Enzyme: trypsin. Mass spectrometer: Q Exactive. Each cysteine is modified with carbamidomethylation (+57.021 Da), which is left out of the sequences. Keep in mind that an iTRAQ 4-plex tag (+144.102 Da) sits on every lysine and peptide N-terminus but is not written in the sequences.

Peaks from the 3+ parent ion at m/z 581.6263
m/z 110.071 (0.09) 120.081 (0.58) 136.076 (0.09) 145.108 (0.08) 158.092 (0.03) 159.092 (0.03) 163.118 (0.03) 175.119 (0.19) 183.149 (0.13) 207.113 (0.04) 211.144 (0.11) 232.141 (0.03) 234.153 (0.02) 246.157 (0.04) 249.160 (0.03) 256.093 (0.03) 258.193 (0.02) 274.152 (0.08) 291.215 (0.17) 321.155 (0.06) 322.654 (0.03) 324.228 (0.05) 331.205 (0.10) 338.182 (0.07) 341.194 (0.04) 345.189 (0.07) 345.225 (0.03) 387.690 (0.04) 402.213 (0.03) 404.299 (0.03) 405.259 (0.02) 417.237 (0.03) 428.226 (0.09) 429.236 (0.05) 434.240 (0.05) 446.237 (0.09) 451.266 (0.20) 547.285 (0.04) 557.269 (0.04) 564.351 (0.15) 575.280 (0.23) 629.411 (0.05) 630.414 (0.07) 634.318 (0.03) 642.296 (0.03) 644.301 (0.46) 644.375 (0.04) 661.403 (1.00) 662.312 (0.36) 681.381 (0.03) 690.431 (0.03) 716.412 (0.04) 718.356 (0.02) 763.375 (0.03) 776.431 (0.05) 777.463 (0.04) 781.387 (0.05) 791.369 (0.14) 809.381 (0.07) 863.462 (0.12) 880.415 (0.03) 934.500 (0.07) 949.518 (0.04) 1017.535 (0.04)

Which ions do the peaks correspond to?
y1 +R	175.12
y2 +Y	338.18
y3 +L	451.27
y4 +I	564.35
y5 +P	661.40
y5^2	331.21
y6 +D	776.43
y7 +S	863.46
y8 +A	934.50
b1 +E	274.15
b2 +A	345.19
b3 +T	446.24
b4 +E	575.28
b5 +S	662.31
b6 +F	809.38
b7 +A	880.42
y1-17	158.09
y2-17	321.16
y3-17	434.24
y5-17	644.38
b3-18	428.23
b4-18	557.27
b5-18	644.30
b6-18	791.37
a1	246.16
a4	547.29
a5	634.32
a6	781.39
int(PI-28)	183.15
int(PI)	211.14
int(PIL)	324.23
F immonium	120.08
Y immonium	136.08
tag ion	145.11

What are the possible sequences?
#1 EATESFASDPILYR - high, 99%

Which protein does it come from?
Pyruvate kinase PKM (Pkm, P52480), residues 93 to 106.